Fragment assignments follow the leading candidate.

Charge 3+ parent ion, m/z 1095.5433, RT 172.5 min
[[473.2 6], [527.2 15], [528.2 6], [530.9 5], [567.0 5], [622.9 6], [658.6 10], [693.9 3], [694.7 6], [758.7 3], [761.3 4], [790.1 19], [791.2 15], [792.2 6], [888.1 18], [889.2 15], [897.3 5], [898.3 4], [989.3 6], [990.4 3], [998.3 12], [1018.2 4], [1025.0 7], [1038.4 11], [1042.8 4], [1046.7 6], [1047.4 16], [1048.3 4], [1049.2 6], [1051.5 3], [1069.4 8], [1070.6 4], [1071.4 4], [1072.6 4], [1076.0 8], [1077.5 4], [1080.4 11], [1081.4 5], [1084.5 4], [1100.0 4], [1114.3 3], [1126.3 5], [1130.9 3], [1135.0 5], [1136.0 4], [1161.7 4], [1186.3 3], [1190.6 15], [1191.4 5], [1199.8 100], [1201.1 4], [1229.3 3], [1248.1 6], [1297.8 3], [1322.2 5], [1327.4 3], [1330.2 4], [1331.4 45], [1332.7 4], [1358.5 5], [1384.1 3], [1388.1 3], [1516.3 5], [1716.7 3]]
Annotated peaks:
- y8-H3PO4, 790.1
- y8, 888.1
- y5, 527.2
- b10²⁺, 658.6
- b2, 473.2
- y5 iso1, 528.2
- y21²⁺, 1077.5
Potential peptides: {"(tmt)-QDTPLLYALAAEAEATAHTAEPPS(ph)PPASR": "85%"}
Modified residues: a TMT 6/10/11-plex tag on the N-terminus and phosphorylation on S24; Calculated mass: 3283.5965 Da; Mass error: +3.5 ppm; Matched intensity: 15%; Backbone bonds with an ion: 5 of 28; Protein match: Protein Shroom1 (Shroom1, Q5SX79); Residues whose order the peaks leave open: Q1-D2, T3-A8, L9-A10, A11-E21, P22-S24, P25-R29

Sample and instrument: Taxonomy: Mus musculus. Sample details: strain: Collaborative Cross strains (mixed in multiplex); material: liver; treatment: fasted 6 hours; extract: Fe-NTA phosphopeptide enrichment; multiplexed samples: male and female mice of 58 Collaborative Cross strains plus pooled reference. Proteolysis was carried out with trypsin. Dissociation method: CID. Low-resolution MS/MS; allow 0.5 m/z on fragment masses.